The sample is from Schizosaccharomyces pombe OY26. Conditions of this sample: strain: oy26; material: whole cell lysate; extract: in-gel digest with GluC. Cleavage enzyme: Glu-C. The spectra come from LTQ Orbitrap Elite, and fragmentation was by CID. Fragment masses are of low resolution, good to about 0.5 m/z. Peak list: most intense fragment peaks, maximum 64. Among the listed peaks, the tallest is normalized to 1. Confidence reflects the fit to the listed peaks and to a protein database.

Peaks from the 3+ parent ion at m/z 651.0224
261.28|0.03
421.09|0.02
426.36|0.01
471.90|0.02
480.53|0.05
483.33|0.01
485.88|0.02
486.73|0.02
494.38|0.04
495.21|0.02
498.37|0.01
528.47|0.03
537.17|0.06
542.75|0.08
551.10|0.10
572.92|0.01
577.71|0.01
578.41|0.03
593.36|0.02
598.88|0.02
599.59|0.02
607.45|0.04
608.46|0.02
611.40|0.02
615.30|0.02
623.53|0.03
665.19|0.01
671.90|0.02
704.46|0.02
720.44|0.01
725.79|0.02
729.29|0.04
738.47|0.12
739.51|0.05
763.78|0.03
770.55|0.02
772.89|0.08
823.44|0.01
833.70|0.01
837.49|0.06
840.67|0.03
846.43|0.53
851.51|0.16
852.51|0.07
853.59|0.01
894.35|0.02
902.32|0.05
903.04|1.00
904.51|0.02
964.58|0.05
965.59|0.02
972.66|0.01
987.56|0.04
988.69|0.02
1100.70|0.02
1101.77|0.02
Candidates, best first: {"AGLKQLNDFLLDKSFIE": "99%"}
Monoisotopic mass: 1950.0462 Da
Explained intensity: 43%
Cleavages seen: 7 of 16
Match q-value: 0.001
Species: Schizosaccharomyces pombe
Measured neutral mass: 1950.045 Da
Cleavage: one end was not made by the enzyme
Stretches of unproven order: A1-D8, S14-F15, I16-E17
Peak labels: y2 at 261.28, b8++ at 421.09, b9++ at 494.38, b10++ at 551.10, b11++ at 607.45, y5 at 623.53, b13++ at 729.29, y6 at 738.47, y6 isotope at 739.51, b8 at 840.67, b15++ at 846.43, y7 at 851.51, y7 isotope at 852.51, y8 at 964.58, y8 isotope at 965.59, b9 at 987.56, b9 isotope at 988.69, b10 at 1100.70, b10 isotope at 1101.77